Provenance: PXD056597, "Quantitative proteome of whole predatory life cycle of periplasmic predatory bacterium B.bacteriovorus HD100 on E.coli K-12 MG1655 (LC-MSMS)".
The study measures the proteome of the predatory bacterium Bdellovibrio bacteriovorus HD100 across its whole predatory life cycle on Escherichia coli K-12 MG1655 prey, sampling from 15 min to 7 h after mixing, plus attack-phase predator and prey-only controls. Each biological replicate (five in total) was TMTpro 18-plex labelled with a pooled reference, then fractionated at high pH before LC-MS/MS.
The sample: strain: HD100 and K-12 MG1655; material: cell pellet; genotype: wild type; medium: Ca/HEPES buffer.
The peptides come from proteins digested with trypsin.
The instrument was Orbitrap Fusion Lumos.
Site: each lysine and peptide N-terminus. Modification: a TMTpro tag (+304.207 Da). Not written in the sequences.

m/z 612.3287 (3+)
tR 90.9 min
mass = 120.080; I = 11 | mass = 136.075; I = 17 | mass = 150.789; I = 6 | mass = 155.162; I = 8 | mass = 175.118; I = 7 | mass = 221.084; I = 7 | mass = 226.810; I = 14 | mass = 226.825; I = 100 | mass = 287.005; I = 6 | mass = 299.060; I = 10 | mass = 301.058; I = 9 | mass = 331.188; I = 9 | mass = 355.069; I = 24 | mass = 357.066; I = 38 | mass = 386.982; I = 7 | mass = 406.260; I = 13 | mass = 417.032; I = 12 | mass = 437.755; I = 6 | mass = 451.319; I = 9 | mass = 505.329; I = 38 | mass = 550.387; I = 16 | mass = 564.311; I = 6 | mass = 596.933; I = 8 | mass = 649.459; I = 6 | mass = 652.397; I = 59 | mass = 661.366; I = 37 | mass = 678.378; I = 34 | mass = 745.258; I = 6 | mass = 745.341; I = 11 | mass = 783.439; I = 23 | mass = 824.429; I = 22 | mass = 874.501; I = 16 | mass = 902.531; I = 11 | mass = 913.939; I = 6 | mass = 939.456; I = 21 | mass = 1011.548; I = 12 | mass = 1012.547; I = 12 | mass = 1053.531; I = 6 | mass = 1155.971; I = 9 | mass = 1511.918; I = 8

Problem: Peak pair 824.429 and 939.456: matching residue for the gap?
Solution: The residue mass of aspartate (D) is 115.027, which matches the gap of 115.027.

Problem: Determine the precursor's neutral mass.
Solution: 1833.964 Da, which is the difference m/z − 1.00728 multiplied by 3.

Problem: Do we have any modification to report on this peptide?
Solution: No modification to report.

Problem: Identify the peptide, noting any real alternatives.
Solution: TVFMLDYPLFER (prob. 0.99)

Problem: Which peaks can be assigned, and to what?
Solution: 652.40 -> b3, 505.33 -> b2, 661.37 -> y5, 783.44 -> b4, 824.43 -> y6, 939.46 -> y7, 136.08 -> Y immonium, 406.26 -> b1, 1012.55 -> b6+i, 1011.55 -> b6, 120.08 -> F immonium, 331.19 -> y5(2+), 175.12 -> y1, 564.31 -> y4